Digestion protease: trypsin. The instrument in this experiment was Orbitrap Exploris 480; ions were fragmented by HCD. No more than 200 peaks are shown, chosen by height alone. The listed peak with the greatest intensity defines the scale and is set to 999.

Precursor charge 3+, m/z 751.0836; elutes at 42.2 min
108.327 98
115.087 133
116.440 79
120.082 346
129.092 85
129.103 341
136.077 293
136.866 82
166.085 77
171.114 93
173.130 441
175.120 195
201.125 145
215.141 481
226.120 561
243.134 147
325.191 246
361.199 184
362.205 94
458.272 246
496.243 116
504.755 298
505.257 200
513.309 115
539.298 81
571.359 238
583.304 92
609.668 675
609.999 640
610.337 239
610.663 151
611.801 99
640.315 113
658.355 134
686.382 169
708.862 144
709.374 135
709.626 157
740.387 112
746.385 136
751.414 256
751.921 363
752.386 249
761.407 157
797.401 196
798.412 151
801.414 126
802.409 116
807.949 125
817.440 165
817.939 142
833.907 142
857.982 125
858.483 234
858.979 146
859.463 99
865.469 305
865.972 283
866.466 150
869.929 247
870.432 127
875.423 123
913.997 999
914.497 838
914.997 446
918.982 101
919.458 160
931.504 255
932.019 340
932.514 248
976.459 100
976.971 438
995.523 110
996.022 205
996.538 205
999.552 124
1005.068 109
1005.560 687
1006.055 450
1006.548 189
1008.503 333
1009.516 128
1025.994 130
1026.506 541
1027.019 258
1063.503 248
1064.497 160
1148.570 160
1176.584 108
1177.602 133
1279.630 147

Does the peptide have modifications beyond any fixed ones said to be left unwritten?
The answer is no.

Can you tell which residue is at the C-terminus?
Arginine, written R.

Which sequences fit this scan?
EIFFTLRPVYALDDLPVSR
Estimated confidence: 99%

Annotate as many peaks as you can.
175.120 is y1, 458.272 is y4, 571.359 is y5, 686.382 is y6, 801.414 is y7, 857.982 is y15^2+, 931.504 is y16^2+, 243.134 is b2, 995.523 is b17^2+, 996.538 is y17-NH3^2+, 215.141 is a2, 362.205 is internal FTL, 120.082 is Imm-F, 136.077 is Imm-Y, 858.483 is y15^2+ 13C, 858.979 is y15^2+ 13C2, 996.022 is b17^2+ 13C

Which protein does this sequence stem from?
Methyltransferase domain-containing protein (C3Y92_03045, A0A4P6HQ38, Solidesulfovibrio carbinolicus), residues 159 to 177.

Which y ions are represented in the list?
y1, y4, y5, y6, y7, y15 and y16.

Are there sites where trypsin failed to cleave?
None.